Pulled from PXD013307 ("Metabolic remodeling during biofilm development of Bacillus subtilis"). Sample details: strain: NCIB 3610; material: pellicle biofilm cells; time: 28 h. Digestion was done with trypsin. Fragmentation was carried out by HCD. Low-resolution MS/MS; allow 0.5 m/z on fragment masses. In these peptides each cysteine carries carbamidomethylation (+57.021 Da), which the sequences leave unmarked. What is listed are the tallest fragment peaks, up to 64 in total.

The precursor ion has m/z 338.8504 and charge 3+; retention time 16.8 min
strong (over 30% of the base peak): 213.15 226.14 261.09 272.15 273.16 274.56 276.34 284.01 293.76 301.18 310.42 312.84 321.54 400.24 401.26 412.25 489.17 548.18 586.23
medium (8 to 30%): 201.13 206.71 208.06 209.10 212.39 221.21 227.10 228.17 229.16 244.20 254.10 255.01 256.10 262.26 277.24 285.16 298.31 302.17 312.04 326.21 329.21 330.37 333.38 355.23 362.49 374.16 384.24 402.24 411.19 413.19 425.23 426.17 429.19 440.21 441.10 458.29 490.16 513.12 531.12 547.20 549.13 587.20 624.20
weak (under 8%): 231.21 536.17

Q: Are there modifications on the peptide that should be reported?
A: Negative.

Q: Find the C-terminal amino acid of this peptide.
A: K, lysine.

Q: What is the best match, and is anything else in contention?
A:
1. KYHPDINK (prob. 95%)

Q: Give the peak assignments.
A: {"261.09": "y2", "374.16": "y3", "489.17": "y4", "586.23": "y5", "293.76": "y5 2+", "429.19": "b3", "321.54": "b5 2+", "411.19": "b3-H2O", "401.26": "a3", "490.16": "y4 13C", "587.20": "y5 13C"}

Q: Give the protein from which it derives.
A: Chaperone protein DnaJ (dnaJ, P17631), residues 31 to 38.

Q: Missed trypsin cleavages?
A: After K1; 1 in total.

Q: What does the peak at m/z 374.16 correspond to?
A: The signal at m/z 374.16 corresponds to y3, namely the last 3 residues (INK), charge 1+.

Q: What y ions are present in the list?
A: y2, y3, y4 and y5.